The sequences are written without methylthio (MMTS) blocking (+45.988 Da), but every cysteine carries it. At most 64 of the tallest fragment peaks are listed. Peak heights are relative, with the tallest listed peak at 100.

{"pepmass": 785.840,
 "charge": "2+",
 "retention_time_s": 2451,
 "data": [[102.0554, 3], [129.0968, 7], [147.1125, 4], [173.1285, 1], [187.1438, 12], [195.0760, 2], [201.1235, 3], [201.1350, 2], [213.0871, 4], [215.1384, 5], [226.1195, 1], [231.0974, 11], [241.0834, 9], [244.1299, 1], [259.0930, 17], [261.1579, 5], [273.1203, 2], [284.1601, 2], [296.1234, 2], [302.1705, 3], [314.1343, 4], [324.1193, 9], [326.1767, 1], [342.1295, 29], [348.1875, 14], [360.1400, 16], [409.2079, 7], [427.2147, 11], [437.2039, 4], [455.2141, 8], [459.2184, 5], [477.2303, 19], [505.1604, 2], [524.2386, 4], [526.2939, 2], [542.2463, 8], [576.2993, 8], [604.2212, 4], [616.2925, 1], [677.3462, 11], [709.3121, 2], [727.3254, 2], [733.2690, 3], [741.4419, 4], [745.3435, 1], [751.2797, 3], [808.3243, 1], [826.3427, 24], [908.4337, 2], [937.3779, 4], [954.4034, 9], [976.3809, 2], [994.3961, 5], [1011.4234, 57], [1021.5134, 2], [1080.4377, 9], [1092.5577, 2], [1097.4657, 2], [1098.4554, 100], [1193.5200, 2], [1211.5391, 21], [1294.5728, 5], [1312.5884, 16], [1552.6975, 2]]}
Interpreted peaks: y1 147.11, y2 261.16, y3 348.19, y4 477.23, y5 576.30, y6 677.35, y7 826.34, y8 954.40, y9 1011.42, y10 1098.46, y11 1211.54, y12 1312.59, b2 259.09, b3 360.14, b7 745.34, y2-NH3 244.13, y4-H2O 459.22, y8-NH3 937.38, y9-NH3 994.40, y10-H2O 1080.44, y11-H2O 1193.52, y12-H2O 1294.57, b2-H2O 241.08, b3-H2O 342.13, b4-H2O 455.21, b5-H2O 542.25, b7-H2O 727.33, a1 102.06, a2 231.10, int. LS-CO 173.13, int. TL-CO 187.14, int. LS 201.12, int. TL 215.14, int. SGQ 273.12, int. TLS-H2O 284.16, int. TLS 302.17
Suggested sequence: EETLSGQCTVESNK
Estimated confidence: almost certain
Molecular formula: C61H103N17O27S2 | Calculated mass: 1569.6651 Da | Bond coverage: 12 of 13 | From protein: Vitellogenin-like (AOXY_G13922, A0AAD8G1Q3) | Residues: 1482-1495 | Observed mass: 1569.665 Da | Specificity: one end was not made by the enzyme | Order not fixed by the main ion series: none

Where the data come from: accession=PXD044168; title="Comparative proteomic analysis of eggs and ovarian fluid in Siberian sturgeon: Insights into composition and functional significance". The sample is from Acipenser baerii. The proteins were cleaved with trypsin. These spectra were measured on Orbitrap Exploris 480.